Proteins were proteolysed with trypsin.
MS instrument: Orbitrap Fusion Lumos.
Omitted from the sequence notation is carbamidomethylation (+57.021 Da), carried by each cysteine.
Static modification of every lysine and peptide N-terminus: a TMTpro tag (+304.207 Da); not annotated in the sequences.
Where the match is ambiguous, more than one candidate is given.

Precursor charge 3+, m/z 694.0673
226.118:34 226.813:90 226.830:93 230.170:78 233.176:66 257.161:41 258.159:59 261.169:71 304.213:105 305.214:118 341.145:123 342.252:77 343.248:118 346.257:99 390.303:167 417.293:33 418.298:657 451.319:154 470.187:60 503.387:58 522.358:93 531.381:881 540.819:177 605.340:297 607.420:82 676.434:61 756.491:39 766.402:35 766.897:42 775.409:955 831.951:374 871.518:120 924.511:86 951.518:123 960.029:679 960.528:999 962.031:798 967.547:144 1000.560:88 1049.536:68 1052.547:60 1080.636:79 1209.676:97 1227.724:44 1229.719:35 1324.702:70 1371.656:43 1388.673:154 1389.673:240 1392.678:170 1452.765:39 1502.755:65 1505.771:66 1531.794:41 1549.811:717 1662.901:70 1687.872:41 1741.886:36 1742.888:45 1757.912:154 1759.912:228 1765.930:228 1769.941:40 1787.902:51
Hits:
- IIPQDELGSSEKR (99%)
Formula: C78[13C]14H156N20[15N]4O29
Monoisotopic mass: 2079.1821 Da
Precursor error: -1.0 ppm
Matched intensity: 50%
Backbone bonds with an ion: 8 of 12
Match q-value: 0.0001
Stretches of unproven order: G8-E11, K12-R13
Interpreted peaks:
  607.420 y2
  304.213 y2²⁺
  967.547 y6
  1080.636 y7
  540.819 y7²⁺
  1209.676 y8
  605.340 y8²⁺
  1324.702 y9
  1452.765 y10
  1549.811 y11
  775.409 y11²⁺
  1662.901 y12
  831.951 y12²⁺
  418.298 b1
  531.381 b2
  756.491 b4
  871.518 b5
  1000.560 b6
  1531.794 y11-H2O
  766.402 y11-H2O²⁺
  766.897 y11-NH3²⁺
  390.303 a1
  503.387 a2
  226.118 internal PQ
  341.145 internal PQD
  470.187 internal PQDE
  305.214 whole tag